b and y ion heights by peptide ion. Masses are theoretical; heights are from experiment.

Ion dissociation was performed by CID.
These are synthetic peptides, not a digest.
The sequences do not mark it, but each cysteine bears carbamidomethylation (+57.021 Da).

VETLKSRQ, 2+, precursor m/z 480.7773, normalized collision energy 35
Mz 147.08; h 30; id y1 | Mz 229.12; h 210; id b2 | Mz 259.66; h 50; id y4++ | Mz 286.18; h 30; id b5++ | Mz 303.18; h 60; id y2 | Mz 316.20; h 60; id y5++ | Mz 330.17; h 190; id b3 | Mz 366.72; h 1000; id y6++ | Mz 390.21; h 490; id y3 | Mz 407.74; h 220; id b7++ |
Mz 431.24; h 280; id y7++ | Mz 443.25; h 40; id b4 | Mz 518.30; h 540; id y4 | Mz 571.34; h 20; id b5 | Mz 631.39; h 230; id y5 | Mz 658.38; h 10; id b6 | Mz 732.44; h 420; id y6 | Mz 814.48; h 80; id b7 | Mz 861.48; h 20; id y7

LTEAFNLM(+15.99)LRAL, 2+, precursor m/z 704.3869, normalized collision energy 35
Mz 203.14; h 20; id y2 | Mz 359.24; h 210; id y3 | Mz 415.22; h 40; id b4 | Mz 472.32; h 300; id y4 | Mz 497.28; h 40; id y8++ | Mz 532.80; h 10; id y9++ | Mz 562.29; h 90; id b5 | Mz 597.32; h 40; id y10++ | Mz 603.32; h 1000; id b10++ | Mz 619.36; h 230; id y5 |
Mz 638.84; h 950; id b11++ | Mz 647.84; h 90; id y11++ | Mz 676.33; h 130; id b6 | Mz 732.44; h 120; id y6 | Mz 789.41; h 70; id b7 | Mz 846.49; h 240; id y7 | Mz 936.45; h 140; id b8 | Mz 993.55; h 240; id y8 | Mz 1049.53; h 160; id b9 | Mz 1205.63; h 130; id b10 |
Mz 1276.67; h 20; id b11

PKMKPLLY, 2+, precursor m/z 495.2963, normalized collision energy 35
Mz 182.08; h 220; id y1 | Mz 226.15; h 150; id b2 | Mz 295.17; h 110; id y2 | Mz 348.22; h 90; id b6++ | Mz 357.20; h 80; id b3 | Mz 382.72; h 20; id y6++ | Mz 404.76; h 1000; id b7++ | Mz 446.77; h 140; id y7++ | Mz 485.29; h 450; id b4 | Mz 505.30; h 110; id y4 |
Mz 582.34; h 10; id b5 | Mz 633.40; h 90; id y5 | Mz 695.43; h 120; id b6 | Mz 764.44; h 440; id y6 | Mz 808.51; h 320; id b7 | Mz 892.53; h 40; id y7

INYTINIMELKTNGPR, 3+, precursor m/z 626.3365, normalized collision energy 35
Mz 228.13; h 70; id b2 | Mz 391.20; h 30; id b3 | Mz 393.24; h 20; id y7++ | Mz 457.76; h 20; id y8++ | Mz 492.25; h 30; id b4 | Mz 523.28; h 60; id y9++ | Mz 544.28; h 30; id y5 | Mz 579.82; h 20; id y10++ | Mz 605.33; h 20; id b5 | Mz 636.84; h 120; id y11++ |
Mz 693.38; h 290; id y12++ | Mz 743.91; h 350; id y13++ | Mz 825.44; h 1000; id y14++ | Mz 882.46; h 220; id y15++

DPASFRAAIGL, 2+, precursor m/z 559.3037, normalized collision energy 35
Mz 189.12; h 210; id y2 | Mz 213.09; h 30; id b2 | Mz 284.12; h 110; id b3 | Mz 302.21; h 180; id y3 | Mz 371.16; h 130; id b4 | Mz 373.24; h 40; id y4 | Mz 408.70; h 210; id b8++ | Mz 417.75; h 10; id y8++ | Mz 444.28; h 90; id y5 | Mz 453.26; h 60; id y9++ |
Mz 465.25; h 520; id b9++ | Mz 493.76; h 360; id b10++ | Mz 501.79; h 100; id y10++ | Mz 518.22; h 40; id b5 | Mz 600.38; h 130; id y6 | Mz 674.33; h 110; id b6 | Mz 745.36; h 210; id b7 | Mz 747.45; h 290; id y7 | Mz 816.40; h 580; id b8 | Mz 834.48; h 260; id y8 |
Mz 905.52; h 80; id y9 | Mz 929.48; h 1000; id b9 | Mz 986.51; h 110; id b10

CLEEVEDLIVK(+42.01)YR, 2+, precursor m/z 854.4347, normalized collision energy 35
Mz 274.12; h 60; id b2 | Mz 338.18; h 230; id y2 | Mz 403.16; h 120; id b3 | Mz 417.27; h 10; id y6++ | Mz 508.29; h 780; id y3 | Mz 532.21; h 150; id b4 | Mz 588.83; h 80; id y9++ | Mz 607.36; h 1000; id y4 | Mz 631.28; h 160; id b5 | Mz 717.88; h 20; id y11++ |
Mz 720.44; h 480; id y5 | Mz 760.32; h 150; id b6 | Mz 767.38; h 20; id b12++ | Mz 833.52; h 130; id y6 | Mz 875.35; h 70; id b7 | Mz 948.55; h 310; id y7 | Mz 988.43; h 290; id b8 | Mz 1077.59; h 630; id y8 | Mz 1101.51; h 610; id b9 | Mz 1176.66; h 230; id y9 |
Mz 1200.58; h 400; id b10 | Mz 1305.70; h 110; id y10 | Mz 1370.69; h 320; id b11 | Mz 1434.75; h 130; id y11 | Mz 1533.75; h 110; id b12 | Mz 1547.83; h 10; id y12

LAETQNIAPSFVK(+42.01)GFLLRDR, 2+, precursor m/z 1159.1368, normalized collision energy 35
Mz 543.28; h 10; id b5 | Mz 559.33; h 10; id y4 | Mz 657.32; h 40; id b6 | Mz 672.42; h 10; id y5 | Mz 738.92; h 130; id y12++ | Mz 770.40; h 40; id b7 | Mz 774.44; h 100; id y13++ | Mz 819.48; h 10; id y6 | Mz 823.43; h 30; id b15++ | Mz 830.98; h 90; id y14++ |
Mz 841.44; h 40; id b8 | Mz 876.51; h 30; id y7 | Mz 879.97; h 60; id b16++ | Mz 888.00; h 90; id y15++ | Mz 952.03; h 20; id y16++ | Mz 1002.55; h 1000; id y17++ | Mz 1046.61; h 20; id y8 | Mz 1067.08; h 100; id y18++ | Mz 1102.59; h 50; id y19++ | Mz 1145.68; h 30; id y9 |
Mz 1292.75; h 10; id y10 | Mz 1441.77; h 40; id b13 | Mz 1476.83; h 60; id y12 | Mz 1547.87; h 30; id y13 | Mz 1645.86; h 10; id b15 | Mz 1758.94; h 60; id b16

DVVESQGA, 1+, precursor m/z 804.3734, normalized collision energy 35
Mz 275.14; h 50; id y3 | Mz 314.17; h 80; id b3 | Mz 362.17; h 170; id y4 | Mz 443.21; h 430; id b4 | Mz 491.21; h 260; id y5 | Mz 530.25; h 470; id b5 | Mz 590.28; h 350; id y6 | Mz 658.30; h 1000; id b6 | Mz 715.33; h 750; id b7

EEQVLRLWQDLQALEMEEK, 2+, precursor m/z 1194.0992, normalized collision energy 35
Mz 387.15; h 60; id b3 | Mz 405.20; h 30; id y3 | Mz 486.22; h 10; id b4 | Mz 536.24; h 280; id y4 | Mz 591.82; h 20; id b9++ | Mz 599.30; h 20; id b5 | Mz 649.33; h 20; id b10++ | Mz 665.28; h 240; id y5 | Mz 667.32; h 10; id y11++ | Mz 705.87; h 20; id b11++ |
Mz 755.40; h 130; id b6 | Mz 760.36; h 10; id y12++ | Mz 769.90; h 20; id b12++ | Mz 778.37; h 210; id y6 | Mz 805.42; h 140; id b13++ | Mz 816.90; h 10; id y13++ | Mz 849.40; h 320; id y7 | Mz 861.96; h 20; id b14++ | Mz 868.49; h 110; id b7 | Mz 894.95; h 50; id y14++ |
Mz 926.48; h 60; id b15++ | Mz 951.49; h 20; id y15++ | Mz 977.46; h 120; id y8 | Mz 992.00; h 30; id b16++ | Mz 1001.03; h 50; id y16++ | Mz 1054.57; h 250; id b8 | Mz 1056.53; h 140; id b17++ | Mz 1065.06; h 140; id y17++ | Mz 1090.54; h 850; id y9 | Mz 1121.05; h 60; id b18++ |
Mz 1129.58; h 290; id y18++ | Mz 1182.63; h 210; id b9 | Mz 1205.57; h 130; id y10 | Mz 1297.65; h 1000; id b10 | Mz 1333.63; h 100; id y11 | Mz 1410.74; h 310; id b11 | Mz 1519.71; h 110; id y12 | Mz 1538.80; h 420; id b12 | Mz 1609.83; h 270; id b13 | Mz 1632.79; h 160; id y13 |
Mz 1722.92; h 390; id b14 | Mz 1788.89; h 30; id y14 | Mz 1851.96; h 270; id b15 | Mz 1901.98; h 20; id y15 | Mz 1983.00; h 90; id b16